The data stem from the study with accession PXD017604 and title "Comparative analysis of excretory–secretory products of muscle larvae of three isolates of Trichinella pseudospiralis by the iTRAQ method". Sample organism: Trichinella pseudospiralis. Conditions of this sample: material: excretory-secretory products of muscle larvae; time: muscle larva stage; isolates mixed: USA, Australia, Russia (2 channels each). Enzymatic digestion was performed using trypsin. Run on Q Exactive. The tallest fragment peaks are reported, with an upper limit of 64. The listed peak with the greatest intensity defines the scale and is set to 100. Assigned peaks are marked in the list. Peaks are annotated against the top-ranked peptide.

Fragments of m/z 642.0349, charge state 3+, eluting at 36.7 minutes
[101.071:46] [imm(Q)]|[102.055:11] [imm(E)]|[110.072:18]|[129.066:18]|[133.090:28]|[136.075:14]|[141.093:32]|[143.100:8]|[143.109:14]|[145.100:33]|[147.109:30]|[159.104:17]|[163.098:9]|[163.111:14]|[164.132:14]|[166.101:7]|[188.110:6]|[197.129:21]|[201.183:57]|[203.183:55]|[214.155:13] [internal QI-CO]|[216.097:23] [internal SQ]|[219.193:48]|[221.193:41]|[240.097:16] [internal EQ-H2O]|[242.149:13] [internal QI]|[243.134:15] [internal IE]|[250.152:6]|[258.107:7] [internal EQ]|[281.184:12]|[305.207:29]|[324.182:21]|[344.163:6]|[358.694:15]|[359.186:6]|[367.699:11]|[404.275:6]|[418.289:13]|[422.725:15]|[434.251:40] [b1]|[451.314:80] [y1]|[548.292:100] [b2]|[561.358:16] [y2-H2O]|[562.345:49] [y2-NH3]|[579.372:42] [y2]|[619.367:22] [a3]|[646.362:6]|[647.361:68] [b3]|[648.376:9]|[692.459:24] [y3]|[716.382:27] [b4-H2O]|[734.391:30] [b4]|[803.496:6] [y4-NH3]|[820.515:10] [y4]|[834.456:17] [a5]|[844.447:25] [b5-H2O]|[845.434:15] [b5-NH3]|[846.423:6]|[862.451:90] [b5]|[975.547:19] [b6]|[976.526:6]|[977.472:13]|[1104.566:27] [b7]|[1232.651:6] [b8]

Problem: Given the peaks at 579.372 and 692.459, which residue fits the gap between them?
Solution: Peak-to-peak difference 113.087; matches leucine or isoleucine (L/I), residue mass 113.084.

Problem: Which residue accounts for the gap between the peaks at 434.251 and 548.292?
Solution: The match is asparagine (N): gap 114.041, residue mass 114.043.

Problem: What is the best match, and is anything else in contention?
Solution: [iTRAQ8plex]-ENVSQIEQLQK[iTRAQ8plex] (0.99)